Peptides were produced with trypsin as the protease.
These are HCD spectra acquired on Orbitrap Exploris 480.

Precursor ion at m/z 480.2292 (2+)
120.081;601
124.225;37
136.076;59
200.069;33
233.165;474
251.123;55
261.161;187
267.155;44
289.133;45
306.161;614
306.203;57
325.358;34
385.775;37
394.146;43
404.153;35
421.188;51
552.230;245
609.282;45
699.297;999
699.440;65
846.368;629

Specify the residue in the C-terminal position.
Arginine (R).

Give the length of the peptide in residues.
A total of 7 residues.

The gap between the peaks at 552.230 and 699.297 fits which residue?
The gap equals 147.067 and corresponds to phenylalanine (F), which has a residue mass of 147.068.

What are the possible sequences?
IFFMDMR 99%

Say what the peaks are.
120.081 immonium F; 233.165 a2; 261.161 b2; 289.133 y2-NH3; 306.161 y2; 394.146 internal-FMD; 421.188 y3; 552.230 y4; 699.297 y5; 846.368 y6